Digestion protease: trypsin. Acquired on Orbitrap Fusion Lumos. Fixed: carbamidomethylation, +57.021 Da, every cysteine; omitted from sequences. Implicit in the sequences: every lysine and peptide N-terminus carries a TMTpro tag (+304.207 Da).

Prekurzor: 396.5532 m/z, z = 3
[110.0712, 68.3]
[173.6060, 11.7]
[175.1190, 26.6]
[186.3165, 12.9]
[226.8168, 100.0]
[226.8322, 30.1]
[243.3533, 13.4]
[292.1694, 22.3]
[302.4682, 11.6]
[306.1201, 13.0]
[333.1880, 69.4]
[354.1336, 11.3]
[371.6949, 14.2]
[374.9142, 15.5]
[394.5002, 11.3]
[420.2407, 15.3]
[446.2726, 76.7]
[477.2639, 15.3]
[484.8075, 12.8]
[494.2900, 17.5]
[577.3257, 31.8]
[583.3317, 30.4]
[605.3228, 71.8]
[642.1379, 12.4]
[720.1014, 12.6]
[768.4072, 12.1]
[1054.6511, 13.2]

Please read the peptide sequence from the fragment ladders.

A neutral mass of 1186.638 Da follows from the precursor at m/z 396.5532 with charge 3+.

y series read C-terminus first; origin at water plus a proton (19.018):
y1 175.1190: +156.1012 = R
y3 333.1880: +158.0690 = a gap consistent with A + S, or G + T
y4 446.2726: +113.0846 = L/I
y5 583.3317: +137.0591 = H
y7 768.4072: +185.0755 = a gap consistent with A + N, or G + Q
The gap from the last y ion to the whole peptide (MH+) is 419.24, which corresponds to D with the terminal +304.21

In the b series, reading runs from the N-terminus and begins at a proton (1.007):
b1 420.2407: +419.2334 = D with the terminal +304.21
b2 477.2639: +57.0232 = G
b3 605.3228: +128.0589 = Q

Partial sequence: DGQHL[gap 158.0690]R. Read L as L or I.

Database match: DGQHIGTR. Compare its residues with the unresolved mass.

158.0690: GT, 158.069 by calculation
Total: 1186.638 Da calculated, 1186.638 Da from the precursor.

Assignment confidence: very high
Annotated peaks:
175.1190	y1 +R
333.1880	y3 +GT
446.2726	y4 +I
583.3317	y5 +H
292.1694	y5++
768.4072	y7 +GQ
420.2407	b1 +D
477.2639	b2 +G
605.3228	b3 +Q
371.6949	b4++ +H
577.3257	a3
110.0712	Imm-H